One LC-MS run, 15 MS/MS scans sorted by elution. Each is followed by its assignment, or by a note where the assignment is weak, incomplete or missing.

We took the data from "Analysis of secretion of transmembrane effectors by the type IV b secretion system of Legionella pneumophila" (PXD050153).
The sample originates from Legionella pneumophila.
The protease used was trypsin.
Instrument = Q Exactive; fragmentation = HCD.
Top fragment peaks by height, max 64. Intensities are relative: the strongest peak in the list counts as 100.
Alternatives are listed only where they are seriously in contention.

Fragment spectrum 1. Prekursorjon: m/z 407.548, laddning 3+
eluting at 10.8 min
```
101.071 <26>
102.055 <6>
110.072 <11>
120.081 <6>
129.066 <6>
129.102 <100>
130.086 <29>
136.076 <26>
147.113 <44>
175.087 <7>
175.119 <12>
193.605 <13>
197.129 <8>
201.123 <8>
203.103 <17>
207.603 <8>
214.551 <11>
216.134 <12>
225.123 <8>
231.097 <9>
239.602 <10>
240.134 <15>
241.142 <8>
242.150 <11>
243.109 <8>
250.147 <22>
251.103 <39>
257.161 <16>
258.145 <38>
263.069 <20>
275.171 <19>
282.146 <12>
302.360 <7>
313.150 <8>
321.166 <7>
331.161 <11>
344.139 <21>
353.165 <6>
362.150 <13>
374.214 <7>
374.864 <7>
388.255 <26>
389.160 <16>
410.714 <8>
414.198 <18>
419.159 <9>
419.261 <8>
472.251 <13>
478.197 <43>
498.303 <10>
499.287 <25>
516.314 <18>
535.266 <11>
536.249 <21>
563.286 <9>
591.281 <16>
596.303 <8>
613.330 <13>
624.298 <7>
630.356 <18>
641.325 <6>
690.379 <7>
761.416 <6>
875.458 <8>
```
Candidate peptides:
1. SKDM[+15.9949]LNQLQK - 99%
Molecular formula: C50H89N15O18S; Calculated mass: 1219.6231 Da; Cleavages seen: 8 of 9; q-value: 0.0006; Stretches of unproven order: S1-K2
What each peak is:
129.102	y1-18
147.113	y1
478.197	b4
258.145	y2-17
130.086	y1-17
101.071	imm Q
388.255	y3
499.287	y4-17
250.147	y4-17(2+)
275.171	y2
516.314	y4
630.356	y5
414.198	b4-64
591.281	b5
257.161	y2-18
613.330	y5-17
216.134	b2
331.161	b3
498.303	y4-18
239.602	b4(2+)
563.286	a5
313.150	b3-18
353.165	b6(2+)
641.325	b6-64

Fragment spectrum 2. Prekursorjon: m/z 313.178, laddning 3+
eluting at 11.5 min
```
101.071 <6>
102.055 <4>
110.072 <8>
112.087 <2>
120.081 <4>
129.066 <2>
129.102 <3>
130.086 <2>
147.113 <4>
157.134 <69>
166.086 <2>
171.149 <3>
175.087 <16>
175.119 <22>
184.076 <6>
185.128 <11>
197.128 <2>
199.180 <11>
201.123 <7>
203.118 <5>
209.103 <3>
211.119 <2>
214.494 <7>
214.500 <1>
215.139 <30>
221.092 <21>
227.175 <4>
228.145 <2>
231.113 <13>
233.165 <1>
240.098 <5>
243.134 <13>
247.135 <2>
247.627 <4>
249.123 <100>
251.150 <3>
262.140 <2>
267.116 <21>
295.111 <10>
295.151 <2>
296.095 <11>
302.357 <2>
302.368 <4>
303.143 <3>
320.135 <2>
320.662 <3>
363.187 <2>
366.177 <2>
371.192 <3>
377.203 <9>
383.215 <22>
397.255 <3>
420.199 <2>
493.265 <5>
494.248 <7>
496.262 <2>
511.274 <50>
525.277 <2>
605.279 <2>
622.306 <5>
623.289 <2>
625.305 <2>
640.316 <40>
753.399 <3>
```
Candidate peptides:
1. ALLEQAHR - 99%
Molecular formula: C40H68N14O12; Calculated mass: 936.5141 Da; Cleavages seen: 5 of 7; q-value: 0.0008; Stretches of unproven order: A1-L2, A6-H7
What each peak is:
157.134	a2
511.274	y4
640.316	y5
215.139	int LE-28
175.119	y1
383.215	y3
243.134	int LE
199.180	int LL-28
185.128	b2
377.203	y6(2+)
110.072	imm H
494.248	y4-17
101.071	imm Q
493.265	y4-18
622.306	y5-18
102.055	imm E
227.175	int LL
247.627	y4-17(2+)
753.399	y6
320.662	y5(2+)
209.103	int AH
371.192	int LEQ
623.289	y5-17
295.151	y2-17
112.087	imm R-17

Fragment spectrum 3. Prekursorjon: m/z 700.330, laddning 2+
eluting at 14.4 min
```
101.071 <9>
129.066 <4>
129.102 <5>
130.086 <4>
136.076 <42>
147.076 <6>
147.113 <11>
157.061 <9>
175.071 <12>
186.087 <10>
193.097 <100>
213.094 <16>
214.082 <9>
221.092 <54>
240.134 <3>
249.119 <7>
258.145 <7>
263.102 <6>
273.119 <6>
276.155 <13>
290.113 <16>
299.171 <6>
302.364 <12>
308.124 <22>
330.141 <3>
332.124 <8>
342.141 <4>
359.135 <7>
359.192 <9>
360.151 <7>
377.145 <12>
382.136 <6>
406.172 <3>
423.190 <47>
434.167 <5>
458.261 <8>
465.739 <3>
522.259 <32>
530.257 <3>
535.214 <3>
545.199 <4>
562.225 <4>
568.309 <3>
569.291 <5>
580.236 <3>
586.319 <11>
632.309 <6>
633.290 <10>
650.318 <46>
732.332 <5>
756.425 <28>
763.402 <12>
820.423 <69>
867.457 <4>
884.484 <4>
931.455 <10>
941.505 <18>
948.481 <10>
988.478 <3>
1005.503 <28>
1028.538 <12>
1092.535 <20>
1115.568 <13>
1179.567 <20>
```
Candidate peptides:
1. GYSSGQGIQVM[+15.9949]EK - 99%
Molecular formula: C58H94N16O22S; Calculated mass: 1398.6449 Da; Cleavages seen: 11 of 12; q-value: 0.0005; Stretches of unproven order: G1-Y2
What each peak is:
193.097	a2
820.423	y7
221.092	b2
423.190	y3
650.318	y5
136.076	imm Y
522.259	y4
1005.503	y9
756.425	y7-64
308.124	b3
1092.535	y10
1179.567	y11
941.505	y9-64
290.113	b3-18
276.155	y2
1115.568	y11-64
763.402	y6
175.071	int SS
1028.538	y10-64
377.145	b4-18
147.113	y1
586.319	y5-64
633.290	y5-17
931.455	y8-17
186.087	int GQ
948.481	y8
157.061	int SS-18
101.071	imm Q
359.192	y3-64
458.261	y4-64
360.151	int SSGQ
258.145	y2-18
147.076	int SS-28
299.171	int QGI
632.309	y5-18
273.119	int SGQ
129.102	y1-18
732.332	b8-18
434.167	b5-18
130.086	y1-17
884.484	y8-64
562.225	b6-18
580.236	b6
330.141	int SGQG
465.739	y8-18(2+)
988.478	y9-17

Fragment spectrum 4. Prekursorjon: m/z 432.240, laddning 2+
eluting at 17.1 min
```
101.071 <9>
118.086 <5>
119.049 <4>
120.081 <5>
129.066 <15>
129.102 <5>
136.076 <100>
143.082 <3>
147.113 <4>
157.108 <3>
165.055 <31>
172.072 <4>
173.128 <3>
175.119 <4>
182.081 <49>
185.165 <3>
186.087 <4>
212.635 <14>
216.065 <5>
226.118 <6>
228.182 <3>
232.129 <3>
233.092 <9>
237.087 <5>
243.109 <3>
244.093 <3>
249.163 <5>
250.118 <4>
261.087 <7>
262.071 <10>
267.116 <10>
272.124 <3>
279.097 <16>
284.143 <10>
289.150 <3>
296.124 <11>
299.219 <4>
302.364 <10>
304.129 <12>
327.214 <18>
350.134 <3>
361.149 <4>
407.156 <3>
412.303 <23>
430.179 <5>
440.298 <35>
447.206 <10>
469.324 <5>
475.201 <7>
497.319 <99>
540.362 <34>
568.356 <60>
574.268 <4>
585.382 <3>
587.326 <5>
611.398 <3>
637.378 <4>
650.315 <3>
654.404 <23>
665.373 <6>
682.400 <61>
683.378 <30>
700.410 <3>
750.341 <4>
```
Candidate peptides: none found

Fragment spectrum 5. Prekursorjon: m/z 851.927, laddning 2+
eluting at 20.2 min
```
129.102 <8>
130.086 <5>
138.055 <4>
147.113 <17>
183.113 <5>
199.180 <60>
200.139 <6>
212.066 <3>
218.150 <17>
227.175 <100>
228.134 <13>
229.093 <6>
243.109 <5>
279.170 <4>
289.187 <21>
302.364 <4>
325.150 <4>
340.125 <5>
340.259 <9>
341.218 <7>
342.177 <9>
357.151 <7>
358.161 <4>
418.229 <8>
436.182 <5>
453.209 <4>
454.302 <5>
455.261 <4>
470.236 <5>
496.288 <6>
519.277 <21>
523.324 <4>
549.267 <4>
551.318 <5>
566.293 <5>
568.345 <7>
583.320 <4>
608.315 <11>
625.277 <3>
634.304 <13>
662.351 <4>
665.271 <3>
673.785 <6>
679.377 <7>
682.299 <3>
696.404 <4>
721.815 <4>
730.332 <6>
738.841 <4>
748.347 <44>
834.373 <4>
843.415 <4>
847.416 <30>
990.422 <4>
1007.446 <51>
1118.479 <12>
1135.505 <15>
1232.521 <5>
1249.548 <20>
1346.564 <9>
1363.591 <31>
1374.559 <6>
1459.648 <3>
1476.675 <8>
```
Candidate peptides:
1. ILINNQC[+57.0215]VNDTEAAK - 99%
Molecular formula: C70H119N21O26S; Calculated mass: 1701.8356 Da; Cleavages seen: 13 of 14; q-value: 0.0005; Stretches of unproven order: none
What each peak is:
227.175	b2
199.180	a2
1007.446	y9
748.347	y7
1363.591	y12
847.416	y8
289.187	y3
519.277	y5
1249.548	y11
218.150	y2
147.113	y1
1135.505	y10
228.134	int IN
634.304	y6
1118.479	y10-17
340.259	b3
1346.564	y12-17
342.177	int INN
418.229	y4
129.102	y1-18
1476.675	y13
357.151	int NNQ
341.218	int LIN
679.377	b6-17
568.345	b5
229.093	int NN
673.785	y12-17(2+)
200.139	y2-18
730.332	y7-18
551.318	b5-17
130.086	y1-17
454.302	b4
243.109	int NQ
470.236	int INNQ
1232.521	y11-17
990.422	y9-17
696.404	b6
455.261	int LINN
738.841	y13(2+)
843.415	prec-17(2+)
682.299	y12(2+)
625.277	y11(2+)
1459.648	y13-17

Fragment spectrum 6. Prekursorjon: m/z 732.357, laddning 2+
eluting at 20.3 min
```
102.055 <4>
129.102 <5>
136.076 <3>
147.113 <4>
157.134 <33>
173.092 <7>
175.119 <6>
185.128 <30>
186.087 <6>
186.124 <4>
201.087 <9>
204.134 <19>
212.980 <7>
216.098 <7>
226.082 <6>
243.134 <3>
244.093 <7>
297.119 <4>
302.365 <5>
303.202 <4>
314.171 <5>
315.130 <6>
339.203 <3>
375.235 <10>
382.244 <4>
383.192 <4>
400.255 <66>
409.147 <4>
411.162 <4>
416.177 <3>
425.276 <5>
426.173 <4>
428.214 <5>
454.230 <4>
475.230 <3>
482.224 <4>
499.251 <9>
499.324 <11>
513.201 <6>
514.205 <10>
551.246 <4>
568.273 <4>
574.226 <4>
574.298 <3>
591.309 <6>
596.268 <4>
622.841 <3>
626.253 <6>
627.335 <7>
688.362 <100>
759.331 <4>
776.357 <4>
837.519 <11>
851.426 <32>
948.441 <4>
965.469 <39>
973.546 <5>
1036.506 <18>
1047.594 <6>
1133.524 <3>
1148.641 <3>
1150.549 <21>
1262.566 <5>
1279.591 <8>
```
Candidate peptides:
1. ALENANYPSESLR - 90%
Molecular formula: C62H98N18O23; Calculated mass: 1462.7052 Da; Cleavages seen: 9 of 12; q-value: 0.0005; Stretches of unproven order: A1-L2, S9-E10, S11-L12
What each peak is:
688.362	y6
965.469	y8
157.134	a2
851.426	y7
185.128	b2
1150.549	y10
1036.506	y9
375.235	y3
499.251	b5
1279.591	y11
244.093	int EN
216.098	int EN-28
591.309	y5
175.119	y1
315.130	int ENA
186.087	int NA
226.082	int EN-18
314.171	b3
428.214	b4
1262.566	y11-17
297.119	int ENA-18
482.224	b5-17
948.441	y8-17
759.331	b7-17
776.357	b7
596.268	b6-17
102.055	imm E
1133.524	y10-17
136.076	imm Y
243.134	int LE

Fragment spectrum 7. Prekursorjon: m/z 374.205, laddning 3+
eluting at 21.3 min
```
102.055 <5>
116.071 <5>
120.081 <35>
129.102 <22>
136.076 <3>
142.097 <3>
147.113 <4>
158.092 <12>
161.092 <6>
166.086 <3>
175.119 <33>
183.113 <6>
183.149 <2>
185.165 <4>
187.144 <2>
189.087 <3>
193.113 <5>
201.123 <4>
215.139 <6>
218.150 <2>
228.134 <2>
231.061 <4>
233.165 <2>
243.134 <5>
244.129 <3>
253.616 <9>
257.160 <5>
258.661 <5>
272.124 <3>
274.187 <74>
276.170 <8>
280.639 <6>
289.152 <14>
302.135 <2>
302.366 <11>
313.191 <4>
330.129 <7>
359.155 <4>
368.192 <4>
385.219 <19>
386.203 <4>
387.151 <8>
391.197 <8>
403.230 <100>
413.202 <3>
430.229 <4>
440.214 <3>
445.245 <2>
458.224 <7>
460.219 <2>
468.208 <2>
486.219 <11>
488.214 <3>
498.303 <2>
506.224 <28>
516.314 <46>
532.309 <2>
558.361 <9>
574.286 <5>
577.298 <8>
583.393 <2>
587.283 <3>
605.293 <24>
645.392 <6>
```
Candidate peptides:
1. FKDDVLEVR - 98%
Molecular formula: C50H81N13O16; Calculated mass: 1119.5924 Da; Cleavages seen: 7 of 8; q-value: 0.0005; Stretches of unproven order: F1-K2
What each peak is:
403.230	y3
274.187	y2
516.314	y4
120.081	imm F
175.119	y1
506.224	b4
605.293	b5
385.219	y3-18
158.092	y1-17
253.616	b4(2+)
391.197	b3
577.298	a5
276.170	b2
330.129	int DDV
458.224	int KDDV
215.139	int LE-28
257.160	y2-17
193.113	y3-18(2+)
243.134	int LE
258.661	y4(2+)
102.055	imm E
359.155	int KDD
386.203	y3-17
231.061	int DD
587.283	b5-18
244.129	int KD
488.214	b4-18
498.303	y4-18

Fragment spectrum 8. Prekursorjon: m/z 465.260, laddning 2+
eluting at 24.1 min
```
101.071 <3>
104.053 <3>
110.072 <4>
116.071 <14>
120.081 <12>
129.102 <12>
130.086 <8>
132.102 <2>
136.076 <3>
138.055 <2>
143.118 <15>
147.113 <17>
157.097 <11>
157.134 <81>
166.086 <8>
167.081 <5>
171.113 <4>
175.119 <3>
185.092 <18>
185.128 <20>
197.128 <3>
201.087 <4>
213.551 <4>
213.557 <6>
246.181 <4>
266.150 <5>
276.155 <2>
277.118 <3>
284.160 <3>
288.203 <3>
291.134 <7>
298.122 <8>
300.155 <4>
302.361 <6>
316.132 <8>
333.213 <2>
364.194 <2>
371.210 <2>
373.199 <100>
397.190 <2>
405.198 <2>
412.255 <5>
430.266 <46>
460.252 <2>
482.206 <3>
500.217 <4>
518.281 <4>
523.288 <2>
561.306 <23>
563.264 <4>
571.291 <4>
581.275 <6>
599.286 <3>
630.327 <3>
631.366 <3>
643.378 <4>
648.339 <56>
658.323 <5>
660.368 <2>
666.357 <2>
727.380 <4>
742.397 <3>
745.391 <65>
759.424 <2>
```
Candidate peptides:
1. ALPSMPSVK - 99%
Molecular formula: C41H72N10O12S; Calculated mass: 928.5052 Da; Cleavages seen: 7 of 8; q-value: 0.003; Stretches of unproven order: A1-L2
What each peak is:
373.199	y7(2+)
157.134	a2
745.391	y7
648.339	y6
430.266	y4
561.306	y5
185.128	b2
185.092	int PS
147.113	y1
129.102	y1-18
157.097	int PS-28
130.086	y1-17
298.122	int PSM-18
316.132	int PSM
167.081	int PS-18
266.150	int PSV-18
412.255	y4-18
727.380	y7-18
500.217	int PSMPS
246.181	y2
599.286	int PSMPSV
284.160	int PSV
104.053	imm M
630.327	y6-18
333.213	y3
364.194	y7-18(2+)

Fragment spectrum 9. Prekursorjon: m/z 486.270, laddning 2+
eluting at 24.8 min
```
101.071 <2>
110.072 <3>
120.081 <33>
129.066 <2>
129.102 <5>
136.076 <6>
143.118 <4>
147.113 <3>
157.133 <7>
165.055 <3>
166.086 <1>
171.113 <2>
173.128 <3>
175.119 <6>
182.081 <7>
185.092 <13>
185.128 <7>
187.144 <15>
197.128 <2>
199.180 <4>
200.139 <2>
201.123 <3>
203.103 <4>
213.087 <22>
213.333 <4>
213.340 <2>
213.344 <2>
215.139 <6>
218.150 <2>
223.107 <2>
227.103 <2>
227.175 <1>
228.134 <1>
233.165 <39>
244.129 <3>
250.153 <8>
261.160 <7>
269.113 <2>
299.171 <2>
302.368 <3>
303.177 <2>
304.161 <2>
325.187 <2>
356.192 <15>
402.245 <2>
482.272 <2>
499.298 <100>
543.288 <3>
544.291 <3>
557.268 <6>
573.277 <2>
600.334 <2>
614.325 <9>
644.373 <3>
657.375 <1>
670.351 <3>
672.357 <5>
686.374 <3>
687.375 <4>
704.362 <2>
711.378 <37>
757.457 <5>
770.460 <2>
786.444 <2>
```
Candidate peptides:
1. LFPDPVQR - 95%
Molecular formula: C45H70N12O12; Calculated mass: 970.5236 Da; Cleavages seen: 6 of 7; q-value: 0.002; Stretches of unproven order: L1-F2
What each peak is:
499.298	y4
233.165	a2
711.378	y6
120.081	imm F
213.087	int PD
356.192	y6(2+)
185.092	int PD-28
614.325	y5
250.153	y4(2+)
261.160	b2
175.119	y1
197.128	int PV
303.177	y2
482.272	y4-17
200.139	int VQ-28
101.071	imm Q
325.187	int PVQ
402.245	y3
228.134	int VQ

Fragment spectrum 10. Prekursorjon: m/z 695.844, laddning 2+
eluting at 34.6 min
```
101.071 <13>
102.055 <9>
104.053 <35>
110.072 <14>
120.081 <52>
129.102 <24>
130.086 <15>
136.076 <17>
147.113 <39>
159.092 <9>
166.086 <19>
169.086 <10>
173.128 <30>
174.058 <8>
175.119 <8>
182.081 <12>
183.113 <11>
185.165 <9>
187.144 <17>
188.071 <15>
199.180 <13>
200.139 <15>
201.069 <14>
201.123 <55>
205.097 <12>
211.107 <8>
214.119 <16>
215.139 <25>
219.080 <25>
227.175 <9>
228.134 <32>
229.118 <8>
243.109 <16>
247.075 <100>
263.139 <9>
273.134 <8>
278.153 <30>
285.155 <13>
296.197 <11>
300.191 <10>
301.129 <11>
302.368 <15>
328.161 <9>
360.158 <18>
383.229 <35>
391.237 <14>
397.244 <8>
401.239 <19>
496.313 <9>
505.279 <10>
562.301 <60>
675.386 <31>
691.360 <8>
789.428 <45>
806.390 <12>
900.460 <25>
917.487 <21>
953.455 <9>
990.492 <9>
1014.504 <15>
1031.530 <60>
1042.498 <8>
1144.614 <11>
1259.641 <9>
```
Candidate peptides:
1. MDINQNLGNLMK - 99%
Molecular formula: C57H99N17O19S2; Calculated mass: 1389.6745 Da; Cleavages seen: 11 of 11; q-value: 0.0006; Stretches of unproven order: none
What each peak is:
247.075	b2
1031.530	y9
562.301	y5
201.123	int DI-28
789.428	y7
147.113	y1
104.053	imm M
228.134	int IN
675.386	y6
278.153	y2
900.460	y8-17
219.080	a2
129.102	y1-18
917.487	y8
360.158	b3
243.109	int NQ
130.086	y1-17
200.139	int IN-28
1014.504	y9-17
391.237	y3
101.071	imm Q
285.155	int NLG
1144.614	y10
505.279	y4
1259.641	y11
229.118	int DI

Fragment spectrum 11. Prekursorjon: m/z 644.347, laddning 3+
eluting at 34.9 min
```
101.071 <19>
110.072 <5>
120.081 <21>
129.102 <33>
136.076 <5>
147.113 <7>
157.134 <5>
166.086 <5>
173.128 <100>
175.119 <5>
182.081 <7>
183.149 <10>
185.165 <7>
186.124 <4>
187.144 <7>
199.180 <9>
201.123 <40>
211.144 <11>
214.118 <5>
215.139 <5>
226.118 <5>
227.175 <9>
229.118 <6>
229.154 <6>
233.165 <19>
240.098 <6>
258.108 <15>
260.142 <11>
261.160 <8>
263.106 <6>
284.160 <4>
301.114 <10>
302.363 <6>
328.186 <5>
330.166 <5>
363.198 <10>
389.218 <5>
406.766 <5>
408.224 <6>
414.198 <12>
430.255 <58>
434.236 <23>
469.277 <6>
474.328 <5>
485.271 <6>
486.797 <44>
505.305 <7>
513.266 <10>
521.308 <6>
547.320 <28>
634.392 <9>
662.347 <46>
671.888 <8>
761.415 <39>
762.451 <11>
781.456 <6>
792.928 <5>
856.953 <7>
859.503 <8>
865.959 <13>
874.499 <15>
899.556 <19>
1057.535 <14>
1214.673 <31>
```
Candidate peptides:
1. TVEQMKPGSVIVDLATSR - 99%
Molecular formula: C82H143N23O28S; Calculated mass: 1930.0194 Da; Cleavages seen: 11 of 17; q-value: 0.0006; Stretches of unproven order: T1-V2, Q4-M5, P7-V10, T16-S17
What each peak is:
173.128	a2
662.347	y6
201.123	b2
761.415	y7
1214.673	y12
547.320	y5
434.236	y4
101.071	imm Q
258.108	int EQ
874.499	y8
1057.535	b10
865.959	y16(2+)
260.142	int MK
363.198	y3
671.888	y13(2+)
856.953	y16-18(2+)
240.098	int EQ-18
229.118	int VE
175.119	y1
792.928	y15-17(2+)
328.186	int IVD
330.166	b3

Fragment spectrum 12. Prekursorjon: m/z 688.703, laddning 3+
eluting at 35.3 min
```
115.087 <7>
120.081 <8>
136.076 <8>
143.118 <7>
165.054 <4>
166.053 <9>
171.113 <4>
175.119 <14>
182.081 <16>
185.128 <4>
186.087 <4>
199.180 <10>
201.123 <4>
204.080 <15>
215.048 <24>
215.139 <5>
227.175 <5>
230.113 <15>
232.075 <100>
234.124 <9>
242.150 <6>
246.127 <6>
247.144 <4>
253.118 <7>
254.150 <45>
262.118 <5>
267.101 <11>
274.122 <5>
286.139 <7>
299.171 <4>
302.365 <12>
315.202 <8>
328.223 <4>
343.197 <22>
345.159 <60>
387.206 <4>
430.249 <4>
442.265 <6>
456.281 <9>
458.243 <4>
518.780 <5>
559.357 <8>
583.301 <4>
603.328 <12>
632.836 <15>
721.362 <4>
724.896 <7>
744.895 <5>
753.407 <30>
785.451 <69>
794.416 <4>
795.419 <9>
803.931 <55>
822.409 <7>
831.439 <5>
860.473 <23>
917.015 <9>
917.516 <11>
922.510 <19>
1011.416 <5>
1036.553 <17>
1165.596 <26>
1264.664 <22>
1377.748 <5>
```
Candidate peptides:
1. AC[+57.0215]LITGAIVENHPEASLLR - 99%
Molecular formula: C89H150N26O28S; Calculated mass: 2063.0834 Da; Cleavages seen: 13 of 18; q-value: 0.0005; Stretches of unproven order: A1-C2, P13-E14, A15-L18
What each peak is:
232.075	b2
785.451	y7
345.159	b3
803.931	y15(2+)
753.407	y14(2+)
1165.596	y10
860.473	y16(2+)
1264.664	y11
343.197	int ITGA
922.510	y8
1036.553	y9
230.113	int TGA
204.080	a2
632.836	y11(2+)
175.119	y1
917.516	y17(2+) isotope
199.180	int LI-28
795.419	y15-17(2+)
917.015	y17(2+)
559.357	y5
724.896	y13(2+)
242.150	int GAI
246.127	int C[+57.0215]L-28
274.122	int C[+57.0215]L
518.780	y9(2+)
1377.748	y12
215.139	int IT
744.895	y14-17(2+)
227.175	int LI
583.301	y10(2+)
387.206	int C[+57.0215]LI
185.128	int AI
430.249	a4
328.223	int LIT
458.243	b4
201.123	int SL

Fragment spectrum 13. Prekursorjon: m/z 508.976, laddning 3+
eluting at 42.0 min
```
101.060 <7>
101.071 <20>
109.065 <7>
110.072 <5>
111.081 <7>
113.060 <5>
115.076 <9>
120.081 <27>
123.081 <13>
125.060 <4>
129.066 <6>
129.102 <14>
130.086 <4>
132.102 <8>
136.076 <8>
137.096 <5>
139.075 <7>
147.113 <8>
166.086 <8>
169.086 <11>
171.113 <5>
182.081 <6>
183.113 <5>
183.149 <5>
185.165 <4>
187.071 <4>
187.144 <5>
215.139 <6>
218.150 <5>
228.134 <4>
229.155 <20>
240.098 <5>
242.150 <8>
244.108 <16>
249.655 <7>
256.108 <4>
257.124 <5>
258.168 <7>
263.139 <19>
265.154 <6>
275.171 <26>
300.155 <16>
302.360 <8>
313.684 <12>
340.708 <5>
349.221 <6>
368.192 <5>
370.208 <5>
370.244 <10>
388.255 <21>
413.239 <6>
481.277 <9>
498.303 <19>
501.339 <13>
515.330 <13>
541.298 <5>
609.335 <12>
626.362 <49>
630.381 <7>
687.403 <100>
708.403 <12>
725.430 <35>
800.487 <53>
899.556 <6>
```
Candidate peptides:
1. KQIQQVIGEILGAK - 99%
Molecular formula: C68H121N19O20; Calculated mass: 1523.9035 Da; Cleavages seen: 11 of 13; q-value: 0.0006; Stretches of unproven order: K1-I3
What each peak is:
687.403	y7
800.487	y8
626.362	b5
725.430	b6
120.081	b2-18(2+)
275.171	y3
388.255	y4
101.071	imm Q
498.303	b4
300.155	int IGE
129.102	y1-18
501.339	y5
609.335	b5-17
313.684	b5(2+)
708.403	b6-17
370.244	b3
481.277	b4-17
147.113	y1
242.150	int QI
630.381	y6
249.655	b4(2+)
413.239	int IGEI
899.556	y9
129.066	int GA
370.208	int QIQ
171.113	int IG
257.124	int QQ
218.150	y2
187.071	int GE
228.134	int QV
130.086	y1-17

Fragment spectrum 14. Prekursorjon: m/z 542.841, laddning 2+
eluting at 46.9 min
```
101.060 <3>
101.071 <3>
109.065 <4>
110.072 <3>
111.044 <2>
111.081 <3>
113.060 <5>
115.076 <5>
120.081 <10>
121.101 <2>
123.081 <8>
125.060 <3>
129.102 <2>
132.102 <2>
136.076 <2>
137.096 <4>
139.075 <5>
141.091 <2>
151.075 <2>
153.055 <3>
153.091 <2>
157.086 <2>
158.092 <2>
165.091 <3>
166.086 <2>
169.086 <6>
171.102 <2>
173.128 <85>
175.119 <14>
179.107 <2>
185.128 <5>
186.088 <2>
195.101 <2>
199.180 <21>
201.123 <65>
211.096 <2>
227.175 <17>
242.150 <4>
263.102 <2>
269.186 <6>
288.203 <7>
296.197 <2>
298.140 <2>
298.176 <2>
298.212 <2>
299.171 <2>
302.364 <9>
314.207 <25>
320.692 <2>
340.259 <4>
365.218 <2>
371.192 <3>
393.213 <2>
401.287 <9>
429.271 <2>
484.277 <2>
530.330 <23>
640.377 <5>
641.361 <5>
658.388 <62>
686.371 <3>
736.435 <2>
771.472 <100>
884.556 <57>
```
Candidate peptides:
1. SLILQELLR - 99%
Molecular formula: C49H89N13O14; Calculated mass: 1083.6652 Da; Cleavages seen: 7 of 8; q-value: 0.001; Stretches of unproven order: S1-L2
What each peak is:
771.472	y6
173.128	a2
201.123	b2
658.388	y5
884.556	y7
314.207	b3
530.330	y4
199.180	int LI-28
227.175	int LI
175.119	y1
401.287	y3
288.203	y2
641.361	y5-17
640.377	y5-18
340.259	int LIL
242.150	int LQ
371.192	int LQE
101.071	imm Q
158.092	y1-17
320.692	y5-18(2+)
484.277	int ILQE
296.197	b3-18

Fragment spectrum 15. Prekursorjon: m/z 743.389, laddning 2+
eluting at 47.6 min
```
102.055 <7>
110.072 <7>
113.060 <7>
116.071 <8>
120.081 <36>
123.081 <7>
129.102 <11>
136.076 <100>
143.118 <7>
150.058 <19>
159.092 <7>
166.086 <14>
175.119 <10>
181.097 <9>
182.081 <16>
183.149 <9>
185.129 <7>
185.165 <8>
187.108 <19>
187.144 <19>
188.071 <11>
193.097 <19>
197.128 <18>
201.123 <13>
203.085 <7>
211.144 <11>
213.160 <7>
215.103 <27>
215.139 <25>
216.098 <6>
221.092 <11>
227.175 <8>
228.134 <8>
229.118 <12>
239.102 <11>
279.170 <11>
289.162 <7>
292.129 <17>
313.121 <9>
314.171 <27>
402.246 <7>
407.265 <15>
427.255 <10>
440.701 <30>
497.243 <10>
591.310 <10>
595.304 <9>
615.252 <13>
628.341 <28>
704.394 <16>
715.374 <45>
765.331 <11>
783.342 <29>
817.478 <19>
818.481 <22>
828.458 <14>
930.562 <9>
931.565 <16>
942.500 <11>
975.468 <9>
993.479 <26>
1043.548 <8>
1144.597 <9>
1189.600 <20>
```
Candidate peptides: no peptide assigned